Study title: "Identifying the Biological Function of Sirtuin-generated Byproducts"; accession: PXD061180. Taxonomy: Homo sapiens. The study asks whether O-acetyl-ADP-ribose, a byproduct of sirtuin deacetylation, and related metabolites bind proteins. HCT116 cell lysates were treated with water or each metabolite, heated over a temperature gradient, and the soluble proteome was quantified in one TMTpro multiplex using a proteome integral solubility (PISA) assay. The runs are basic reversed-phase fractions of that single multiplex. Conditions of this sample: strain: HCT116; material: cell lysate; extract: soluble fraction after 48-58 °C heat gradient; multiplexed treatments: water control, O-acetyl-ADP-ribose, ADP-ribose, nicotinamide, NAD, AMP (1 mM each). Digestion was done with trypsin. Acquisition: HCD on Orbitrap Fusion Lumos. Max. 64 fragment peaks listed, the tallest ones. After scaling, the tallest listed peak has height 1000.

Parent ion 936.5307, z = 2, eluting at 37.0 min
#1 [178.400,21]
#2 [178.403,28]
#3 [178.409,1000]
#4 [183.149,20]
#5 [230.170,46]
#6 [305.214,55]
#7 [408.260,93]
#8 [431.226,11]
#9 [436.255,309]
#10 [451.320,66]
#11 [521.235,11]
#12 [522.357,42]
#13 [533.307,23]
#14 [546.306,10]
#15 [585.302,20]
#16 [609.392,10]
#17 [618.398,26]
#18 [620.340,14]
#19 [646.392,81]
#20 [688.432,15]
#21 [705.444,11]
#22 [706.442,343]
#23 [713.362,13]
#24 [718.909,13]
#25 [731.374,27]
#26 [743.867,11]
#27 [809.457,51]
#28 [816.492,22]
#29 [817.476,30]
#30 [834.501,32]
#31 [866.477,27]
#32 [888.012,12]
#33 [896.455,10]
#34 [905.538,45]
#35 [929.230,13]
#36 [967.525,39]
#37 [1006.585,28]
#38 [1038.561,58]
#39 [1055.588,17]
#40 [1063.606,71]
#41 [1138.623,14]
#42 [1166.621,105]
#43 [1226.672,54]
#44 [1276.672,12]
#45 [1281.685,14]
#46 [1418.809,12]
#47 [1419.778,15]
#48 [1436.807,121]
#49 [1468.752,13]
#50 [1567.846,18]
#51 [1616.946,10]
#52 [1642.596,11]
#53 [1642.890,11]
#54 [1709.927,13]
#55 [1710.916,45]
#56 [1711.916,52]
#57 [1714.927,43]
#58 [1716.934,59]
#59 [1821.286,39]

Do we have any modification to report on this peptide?
Yes, the peptide has a TMTpro tag on the N-terminus and a TMTpro tag on K12.

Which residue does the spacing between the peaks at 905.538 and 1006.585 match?
The step is 101.047; threonine (T) has residue mass 101.048 and matches it.

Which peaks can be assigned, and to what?
451.320 (y1) | 522.357 (y2) | 609.392 (y3) | 706.442 (y4) | 834.501 (y5) | 905.538 (y6) | 1006.585 (y7) | 1063.606 (y8) | 1226.672 (y9) | 1436.807 (y11) | 718.909 (y11++) | 436.255 (b1) | 533.307 (b2) | 646.392 (b3) | 809.457 (b4) | 866.477 (b5) | 967.525 (b6) | 1038.561 (b7) | 1166.621 (b8) | 688.432 (y4-H2O) | 816.492 (y5-H2O) | 817.476 (y5-NH3) | 1418.809 (y11-H2O) | 1419.778 (y11-NH3) | 408.260 (a1) | 618.398 (a3) | 1138.623 (a8) | 431.226 (PIYG internal) | 305.214 (tag ion)

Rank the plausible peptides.
(+304.21)-MPIYGTAQPSAK(+304.21)
Posterior probability: 0.99

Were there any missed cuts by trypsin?
The peptide contains none.

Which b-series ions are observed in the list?
b1, b2, b3, b4, b5, b6, b7 and b8.

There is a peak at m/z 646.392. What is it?
The ion b3 accounts for m/z 646.392: the first 3 residues (MPI), charge 1+.

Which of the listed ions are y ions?
y1, y2, y3, y4, y5, y6, y7, y8, y9 and y11.